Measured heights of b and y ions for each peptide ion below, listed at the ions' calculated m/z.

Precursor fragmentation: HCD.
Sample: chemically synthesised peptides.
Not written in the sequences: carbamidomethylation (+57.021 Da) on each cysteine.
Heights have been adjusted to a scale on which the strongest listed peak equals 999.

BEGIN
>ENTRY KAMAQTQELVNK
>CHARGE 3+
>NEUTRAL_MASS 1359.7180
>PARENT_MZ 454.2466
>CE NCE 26
Product m/z      height         ion
     147.11         110          y1
     200.14          30          b2
     237.16          30      y4(2+)
     261.16         440          y2
     265.64         110      b5(2+)
     316.17          90      b6(2+)
     331.18         170          b3
     360.22         370          y3
     365.71          40      y6(2+)
     380.19          20      b7(2+)
     402.22         330          b4
     416.23          80      y7(2+)
     444.72          60      b8(2+)
     473.31         480          y4
     530.28         430          b5
     602.35         999          y5
     607.81          20     b11(2+)
     631.32         200          b6
     730.41         270          y6
     759.38          90          b7
     831.46         200          y7
     888.42         110          b8
    1001.51          30          b9
END

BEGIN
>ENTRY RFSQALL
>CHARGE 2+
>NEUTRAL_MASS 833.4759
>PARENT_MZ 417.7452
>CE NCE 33
Product m/z      height         ion
     132.10         280          y1
     245.19          80          y2
     260.14          40      b4(2+)
     304.18          30          b2
     391.21          60          b3
     519.27         569          b4
     590.30         999          b5
     703.39         220          b6
END

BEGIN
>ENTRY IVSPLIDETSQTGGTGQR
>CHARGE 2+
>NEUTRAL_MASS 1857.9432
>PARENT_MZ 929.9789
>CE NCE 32
Product m/z      height         ion
     175.12          60          y1
     213.16         210          b2
     300.19          90          b3
     303.18          20          y2
     360.20          80          y3
     397.24          60          b4
     461.25          40          y4
     510.33         110          b5
     518.27          70          y5
     575.29         210          y6
     623.41          30          b6
     675.32          20     y13(2+)
     676.34         240          y7
     780.39         360     y15(2+)
     804.40         140          y8
     823.90         100     y16(2+)
     891.43         360          y9
     992.48         390         y10
    1121.52         320         y11
    1236.55         999         y12
    1349.63         470         y13
    1462.71         110         y14
    1559.77         210         y15
    1646.80         140         y16
END

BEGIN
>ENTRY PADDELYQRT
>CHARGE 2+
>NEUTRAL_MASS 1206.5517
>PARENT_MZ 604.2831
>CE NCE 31
Product m/z      height         ion
     120.07          40          y1
     169.10         350          b2
     276.17         120          y2
     284.12         290          b3
     399.15         260          b4
     404.23         180          y3
     528.19         150          b5
     544.75          90      b9(2+)
     567.29         450          y4
     641.28          70          b6
     680.37         380          y5
     809.42         440          y6
     924.44         390          y7
    1039.47         999          y8
    1110.51         969          y9
END

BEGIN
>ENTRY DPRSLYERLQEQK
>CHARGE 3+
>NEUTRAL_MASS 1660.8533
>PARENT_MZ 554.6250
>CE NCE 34
Product m/z      height         ion
     147.11         999          y1
     275.17         500          y2
     645.36         666          y5
END

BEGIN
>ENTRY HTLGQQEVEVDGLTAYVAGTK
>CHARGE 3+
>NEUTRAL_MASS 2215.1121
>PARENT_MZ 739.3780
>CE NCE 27
Product m/z      height         ion
     147.11          50          y1
     239.11          50          b2
     248.16          40          y2
     269.14          20      b5(2+)
     305.18         170          y3
     333.17         100      b6(2+)
     352.20          50          b3
     376.22         240          y4
     397.69         509      b7(2+)
     405.72          30      y8(2+)
     409.22          40          b4
     447.23         320      b8(2+)
     475.29         150          y5
     511.75         320      b9(2+)
     537.28         180          b5
     561.28         130     b10(2+)
     618.80          40     b11(2+)
     638.35         450          y6
     647.31         140     b12(2+)
     665.34         250          b6
     703.85          40     b13(2+)
     709.39         529          y7
     754.37         120     b14(2+)
     789.89          20     b15(2+)
     794.38         659          b7
     810.44         999          y8
     871.42          20     b16(2+)
     893.45         529          b8
     923.52         140          y9
     980.54         519         y10
    1022.49         749          b9
    1095.57         639         y11
    1121.56         120         b10
    1194.64         190         y12
    1236.59          80         b11
    1293.61         270         b12
    1323.68         170         y13
    1406.69          30         b13
    1422.75          30         y14
END

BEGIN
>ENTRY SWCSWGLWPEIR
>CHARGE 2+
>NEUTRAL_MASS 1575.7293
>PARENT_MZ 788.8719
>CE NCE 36
Product m/z      height         ion
     175.12         230          y1
     274.12         589          b2
     288.20         440          y2
     417.25          40          y3
     434.15         150          b3
     514.30         819          y4
     700.38         480          y5
     813.46         190          y6
     870.48         999          y7
    1056.56         370          y8
    1143.59         529          y9
    1303.63         320         y10
END

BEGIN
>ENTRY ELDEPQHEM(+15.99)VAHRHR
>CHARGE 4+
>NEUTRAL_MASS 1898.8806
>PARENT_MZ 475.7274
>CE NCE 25
Product m/z      height         ion
     175.12          20          y1
     243.13          10          b2
     396.86          30      y9(3+)
     439.55          10     y10(3+)
     461.74          10      y7(2+)
     471.90         999     y11(3+)
     514.92          40     y12(3+)
     526.26          30      y8(2+)
     553.26         390     y13(3+)
     590.95          20     y14(3+)
     594.79         100      y9(2+)
     658.82          20     y10(2+)
     707.35          50     y11(2+)
END

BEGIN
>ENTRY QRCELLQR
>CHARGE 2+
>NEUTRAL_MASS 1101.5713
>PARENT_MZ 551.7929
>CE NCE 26
Product m/z      height         ion
     175.12         999          y1
     285.17          71          b2
     416.26          71          y3
     487.76          71      y7(2+)
     529.35         357          y4
     574.24         285          b4
     658.39          71          y5
     687.32         214          b5
     800.41         285          b6
     818.42         357          y6
     928.47         642          b7
END

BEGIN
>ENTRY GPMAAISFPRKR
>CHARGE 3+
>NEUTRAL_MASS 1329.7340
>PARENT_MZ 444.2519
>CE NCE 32
Product m/z      height         ion
     155.08         340          b2
     175.12         200          y1
     278.69          20      y4(2+)
     286.12          50          b3
     303.21          20          y2
     352.22          30      y5(2+)
     357.16          30          b4
     395.74          90      y6(2+)
     452.28         170      y7(2+)
     487.80         490      y8(2+)
     523.32         999      y9(2+)
     556.37          50          y4
     588.84         869     y10(2+)
     703.44          20          y5
     790.47          60          y6
     903.55          10          y7
END

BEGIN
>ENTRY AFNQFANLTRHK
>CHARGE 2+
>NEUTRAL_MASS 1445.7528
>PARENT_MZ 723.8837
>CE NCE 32
Product m/z      height         ion
     147.11         261          y1
     219.11         434          b2
     284.17         217          y2
     333.16         217          b3
     440.27         130          y3
     461.21         217          b4
     541.32         348          y4
     614.83         261     y10(2+)
     654.40         174          y5
     688.37         174     y11(2+)
     768.45         478          y6
     839.48         999          y7
     986.55         869          y8
    1114.61         304          y9
    1163.60         130         b10
    1228.65         217         y10
END

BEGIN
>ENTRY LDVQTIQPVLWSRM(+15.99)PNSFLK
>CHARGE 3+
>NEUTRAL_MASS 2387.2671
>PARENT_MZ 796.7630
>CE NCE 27
Product m/z      height         ion
     147.11          91          y1
     229.12         363          b2
     260.20          45          y2
     328.19         166          b3
     407.27          30          y3
     456.25         121          b4
     557.29         106          b5
     641.32          45     y10(2+)
     670.38          30          b6
     697.87          45     y11(2+)
     705.39          30          y6
     747.40          30     y12(2+)
     795.93         863     y13(2+)
     852.43          45          y7
     859.96         545     y14(2+)
     916.50         620     y15(2+)
     967.02         999     y16(2+)
    1008.53          30          y8
    1031.05         500     y17(2+)
    1080.59         166     y18(2+)
    1095.56          61          y9
    1121.59          30     b19(2+)
    1138.10         136     y19(2+)
    1281.64          45         y10
    1590.85          61         y13
END

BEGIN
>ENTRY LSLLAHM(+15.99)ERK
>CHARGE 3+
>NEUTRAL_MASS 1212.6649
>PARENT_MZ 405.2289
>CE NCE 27
Product m/z      height         ion
     201.12         200          b2
     303.21          30          y2
     314.21          70          b3
     358.68         110      y5(2+)
     394.20         220      y6(2+)
     432.26          20          y3
     450.74         310      y7(2+)
     507.28         440      y8(2+)
     550.80         999      y9(2+)
     579.29          70          y4
     716.35         120          y5
     787.39         140          y6
     900.47          50          y7
END

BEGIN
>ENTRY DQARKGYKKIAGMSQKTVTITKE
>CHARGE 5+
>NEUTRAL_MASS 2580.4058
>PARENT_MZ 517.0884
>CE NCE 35
Product m/z      height         ion
     148.06         999          y1
     244.09         190          b2
     245.65          20      y4(2+)
     276.16         659          y2
     296.17          30      y5(2+)
     315.13          20          b3
     328.68          30      b6(2+)
     359.21         110      b9(3+)
     377.20         719          y3
     396.90         170     b10(3+)
     420.58         170     b11(3+)
     439.59          80     b12(3+)
     460.28          40      y8(2+)
     465.25          90     y13(3+)
     471.23          30          b4
     474.26         310      b8(2+)
     483.27         140     b13(3+)
     490.29         310          y4
     512.28         260     b14(3+)
     524.31          80      y9(2+)
     538.30         360      b9(2+)
     554.96         110     b15(3+)
     567.82         170     y10(2+)
     591.33         619          y5
     594.85         200     b10(2+)
     597.66         110     b16(3+)
     599.33         130          b5
     630.36         190     b11(2+)
     631.34         180     b17(3+)
     658.88         180     b12(2+)
     661.85         140     y12(2+)
     664.37          60     b18(3+)
     690.40         190          y6
     697.37         130     y13(2+)
     698.05          70     b19(3+)
     704.40          60     y19(3+)
     724.40         190     b13(2+)
     767.91         150     b14(2+)
     769.43          40     b21(3+)
     791.45         180          y7
     831.94         220     b15(2+)
     895.99          40     b16(2+)
     946.51          40     b17(2+)
     947.51         100          b8
END